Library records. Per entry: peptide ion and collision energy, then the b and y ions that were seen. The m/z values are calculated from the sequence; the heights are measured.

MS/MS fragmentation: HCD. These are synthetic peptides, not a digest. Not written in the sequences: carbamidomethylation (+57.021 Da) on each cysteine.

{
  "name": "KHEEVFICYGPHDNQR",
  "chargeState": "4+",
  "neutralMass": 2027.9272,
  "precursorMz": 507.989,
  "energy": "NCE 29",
  "peakList": [[175.119,24,"y1+"],[262.627,18,"b4++"],[266.161,31,"b2+"],[275.132,5,"y7+++"],[303.178,10,"y2+"],[312.161,58,"b5++"],[329.486,5,"y8+++"],[335.157,39,"y5++"],[382.830,63,"y9+++"],[383.683,85,"y6++"],[385.695,102,"b6++"],[395.204,13,"b3+"],[412.194,198,"y7++"],[417.220,75,"y3+"],[420.524,48,"y10+++"],[442.237,22,"b7++"],[469.547,32,"y11+++"],[493.726,366,"y8++"],[522.253,9,"b8++"],[524.246,67,"b4+"],[532.247,75,"y4+"],[573.741,999,"y9++"],[603.784,7,"b9++"],[623.315,183,"b5+"],[630.283,451,"y10++"],[634.285,12,"y15+++"],[669.306,34,"y5+"],[703.817,172,"y11++"],[753.351,39,"y12++"],[766.359,91,"y6+"],[770.383,234,"b6+"],[823.381,155,"y7+"],[883.467,31,"b7+"],[986.444,74,"y8+"],[1146.474,23,"y9+"]]
}

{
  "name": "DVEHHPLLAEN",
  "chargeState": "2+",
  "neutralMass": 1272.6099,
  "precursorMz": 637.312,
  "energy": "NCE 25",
  "peakList": [[133.061,189,"y1+"],[215.103,69,"b2+"],[262.103,146,"y2+"],[333.140,164,"y3+"],[344.145,16,"b3+"],[358.162,6,"b6++"],[414.704,199,"b7++"],[446.225,98,"y4+"],[465.743,15,"y8++"],[471.246,438,"b8++"],[481.204,57,"b4+"],[506.764,577,"b9++"],[530.265,47,"y9++"],[559.309,10,"y5+"],[571.285,999,"b10++"],[579.799,33,"y10++"],[618.263,330,"b5+"],[656.361,123,"y6+"],[715.316,23,"b6+"],[793.420,22,"y7+"],[828.400,218,"b7+"],[930.479,37,"y8+"],[941.484,282,"b8+"],[1012.521,212,"b9+"],[1059.522,31,"y9+"],[1141.564,99,"b10+"]]
}

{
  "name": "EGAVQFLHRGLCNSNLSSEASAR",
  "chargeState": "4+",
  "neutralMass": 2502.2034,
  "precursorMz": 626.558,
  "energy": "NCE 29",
  "peakList": [[175.119,101,"y1+"],[187.071,39,"b2+"],[246.156,33,"y2+"],[258.108,33,"b3+"],[310.654,51,"y6++"],[333.188,212,"y3+"],[354.170,33,"y7++"],[357.177,37,"b4+"],[404.225,576,"y4+"],[533.268,365,"y5+"],[541.262,31,"y15+++"],[604.830,27,"b11++"],[620.300,999,"y6+"],[684.846,39,"b12++"],[707.332,783,"y7+"],[741.867,73,"b13++"],[745.388,31,"b7+"],[749.375,45,"y20+++"],[753.359,27,"b21+++"],[785.383,145,"b14++"],[811.389,26,"y15++"],[820.416,142,"y8+"],[842.405,812,"b15++"],[882.447,52,"b8+"],[898.947,196,"b16++"],[934.459,107,"y9+"],[936.461,26,"y17++"],[942.463,72,"b17++"]]
}

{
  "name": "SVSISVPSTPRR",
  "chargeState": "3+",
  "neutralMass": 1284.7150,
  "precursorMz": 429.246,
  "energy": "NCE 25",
  "peakList": [[175.119,10,"y1+"],[187.108,114,"b2+"],[274.140,22,"b3+"],[357.206,105,"y6++"],[387.224,4,"b4+"],[406.741,28,"y7++"],[428.273,5,"y3+"],[450.257,235,"y8++"],[506.799,94,"y9++"],[529.320,2,"y4+"],[550.315,999,"y10++"],[599.849,6,"y11++"],[616.353,5,"y5+"],[713.405,63,"y6+"],[899.506,8,"y8+"]]
}

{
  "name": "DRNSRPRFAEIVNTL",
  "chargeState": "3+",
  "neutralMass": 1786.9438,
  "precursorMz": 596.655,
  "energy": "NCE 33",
  "peakList": [[132.102,638,"y1+"],[233.150,999,"y2+"],[272.135,55,"b2+"],[315.159,168,"b5++"],[347.193,65,"y3+"],[386.178,36,"b3+"],[441.736,47,"b7++"],[473.210,21,"b4+"],[515.271,58,"b8++"],[550.789,71,"b9++"],[615.310,527,"b10++"],[629.311,30,"b5+"],[671.852,474,"b11++"],[721.387,499,"b12++"],[758.915,25,"y13++"],[778.408,518,"b13++"],[828.932,38,"b14++"]]
}

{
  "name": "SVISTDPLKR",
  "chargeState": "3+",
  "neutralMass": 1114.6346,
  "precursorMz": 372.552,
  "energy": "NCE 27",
  "peakList": [[175.119,124,"y1+"],[187.108,365,"b2+"],[257.179,267,"y4++"],[300.192,20,"b3+"],[303.214,31,"y2+"],[314.692,88,"y5++"],[365.216,175,"y6++"],[408.732,888,"y7++"],[416.298,56,"y3+"],[465.274,713,"y8++"],[513.351,999,"y4+"],[628.378,220,"y5+"],[729.425,399,"y6+"],[816.457,641,"y7+"]]
}

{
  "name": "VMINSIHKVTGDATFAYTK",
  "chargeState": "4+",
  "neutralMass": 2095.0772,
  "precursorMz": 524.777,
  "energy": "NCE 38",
  "peakList": [[147.113,718,"y1+"],[231.116,471,"b2+"],[248.160,999,"y2+"],[315.168,265,"y5++"],[344.200,22,"b3+"],[375.215,19,"b10+++"],[411.224,689,"y3+"],[458.243,28,"b4+"],[482.261,872,"y4+"],[545.275,20,"b5+"],[629.329,638,"y5+"],[648.342,44,"b12++"],[651.340,26,"y12++"],[666.344,156,"y18+++"],[719.870,115,"y13++"],[730.377,227,"y6+"],[801.414,111,"y7+"],[876.949,42,"y16++"],[916.441,31,"y8+"],[933.491,39,"y17++"],[973.463,85,"y9+"],[1074.510,164,"y10+"],[1173.579,144,"y11+"],[1301.674,90,"y12+"]]
}

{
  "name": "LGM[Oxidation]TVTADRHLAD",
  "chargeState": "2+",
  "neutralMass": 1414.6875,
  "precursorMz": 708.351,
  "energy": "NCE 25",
  "peakList": [[318.148,182,"b3+"],[419.196,145,"b4+"],[518.264,210,"b5+"],[549.772,313,"b10++"],[549.781,313,"y10++"],[606.314,954,"b11++"],[611.326,135,"y5+"],[623.298,260,"y11++"],[641.832,879,"b12++"],[726.353,123,"y6+"],[797.390,246,"y7+"],[898.438,999,"y8+"],[997.506,201,"y9+"],[1098.536,339,"b10+"],[1098.554,339,"y10+"]]
}

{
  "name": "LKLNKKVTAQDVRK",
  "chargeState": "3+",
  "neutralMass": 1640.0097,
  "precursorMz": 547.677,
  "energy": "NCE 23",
  "peakList": [[147.113,43,"y1+"],[242.186,203,"b2+"],[323.188,21,"y5++"],[355.270,26,"b3+"],[363.255,34,"b6++"],[402.282,276,"y3+"],[409.230,57,"y7++"],[412.789,87,"b7++"],[458.764,28,"y8++"],[463.313,55,"b8++"],[498.832,71,"b9++"],[517.309,54,"y4+"],[522.812,39,"y9++"],[562.861,84,"b10++"],[586.859,29,"y10++"],[620.375,461,"b11++"],[643.881,177,"y11++"],[645.368,56,"y5+"],[700.423,999,"y12++"],[764.470,59,"y13++"]]
}

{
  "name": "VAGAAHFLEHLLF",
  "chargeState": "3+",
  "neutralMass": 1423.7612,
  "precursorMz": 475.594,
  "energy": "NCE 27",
  "peakList": [[166.086,194,"y1+"],[171.113,581,"b2+"],[228.134,35,"b3+"],[254.137,24,"b6++"],[279.170,364,"y2+"],[299.171,10,"b4+"],[370.208,5,"b5+"],[392.254,30,"y3+"],[507.267,26,"b6+"],[517.264,530,"b10++"],[528.287,143,"y8++"],[529.313,65,"y4+"],[563.806,78,"y9++"],[573.806,130,"b11++"],[599.324,52,"y10++"],[627.835,839,"y11++"],[630.348,14,"b12++"],[654.336,57,"b7+"],[658.356,30,"y5+"],[663.354,999,"y12++"],[771.440,56,"y6+"],[896.462,94,"b9+"],[918.508,96,"y7+"],[1033.521,33,"b10+"],[1055.567,47,"y8+"]]
}

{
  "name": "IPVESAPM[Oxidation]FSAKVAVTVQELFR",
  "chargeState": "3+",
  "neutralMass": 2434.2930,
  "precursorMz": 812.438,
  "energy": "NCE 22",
  "peakList": [[175.119,74,"y1+"],[211.144,224,"b2+"],[310.213,108,"b3+"],[322.187,75,"y2+"],[439.255,116,"b4+"],[526.287,41,"b5+"],[564.314,40,"y4+"],[597.324,116,"b6+"],[645.382,63,"y11++"],[687.360,270,"b13++"],[692.373,135,"y5+"],[722.879,222,"b14++"],[772.413,144,"b15++"],[791.441,999,"y6+"],[822.937,51,"b16++"],[872.471,62,"b17++"],[892.489,202,"y7+"],[919.995,251,"y16++"],[955.514,55,"y17++"],[991.557,136,"y8+"],[999.030,170,"y18++"],[1062.594,162,"y9+"],[1063.551,308,"y19++"],[1113.085,253,"y20++"],[1146.550,70,"b11+"],[1161.663,138,"y10+"]]
}

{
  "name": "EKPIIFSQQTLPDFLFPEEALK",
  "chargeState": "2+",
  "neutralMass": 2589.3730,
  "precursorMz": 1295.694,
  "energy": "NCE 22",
  "peakList": [[331.234,58,"y3+"],[460.277,48,"y4+"],[468.282,66,"b4+"],[581.366,137,"b5+"],[686.372,531,"y6+"],[728.434,93,"b6+"],[833.440,236,"y7+"],[943.525,75,"b8+"],[946.524,56,"y8+"],[1071.583,157,"b9+"],[1093.593,210,"y9+"],[1166.099,48,"b20++"],[1167.125,490,"y20++"],[1172.631,133,"b10+"],[1222.641,126,"b21++"],[1285.715,758,"b11+"],[1305.672,999,"y11+"],[1418.757,137,"y12+"],[1497.795,107,"b13+"],[1519.804,102,"y13+"],[1647.863,79,"y14+"],[1862.953,61,"y16+"],[1905.016,82,"b16+"]]
}

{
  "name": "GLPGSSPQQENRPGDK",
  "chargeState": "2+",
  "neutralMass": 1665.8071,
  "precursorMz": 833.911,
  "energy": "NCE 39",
  "peakList": [[147.113,70,"y1+"],[171.113,35,"b2+"],[262.140,37,"y2+"],[416.214,315,"y4+"],[572.315,96,"y5+"],[584.789,424,"y10++"],[628.305,65,"y11++"],[686.358,253,"y6+"],[700.332,56,"y13++"],[748.858,273,"y14++"],[815.401,302,"y7+"],[943.459,380,"y8+"],[1071.518,179,"y9+"],[1168.571,999,"y10+"],[1255.603,200,"y11+"],[1342.635,107,"y12+"],[1399.656,207,"y13+"],[1496.709,123,"y14+"]]
}

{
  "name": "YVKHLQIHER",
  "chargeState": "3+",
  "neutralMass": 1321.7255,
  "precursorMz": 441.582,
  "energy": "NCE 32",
  "peakList": [[175.119,301,"y1+"],[221.114,109,"y3++"],[263.139,72,"b2+"],[264.650,7,"b4++"],[277.656,31,"y4++"],[304.162,153,"y2+"],[321.192,17,"b5++"],[385.221,36,"b6++"],[391.234,12,"b3+"],[398.227,89,"y6++"],[441.220,502,"y3+"],[466.757,999,"y7++"],[510.293,145,"b8++"],[528.293,46,"b4+"],[530.804,460,"y8++"],[554.305,359,"y4+"],[574.814,8,"b9++"],[580.338,186,"y9++"],[641.377,40,"b5+"],[682.363,445,"y5+"],[769.436,29,"b6+"],[795.447,551,"y6+"],[932.506,164,"y7+"]]
}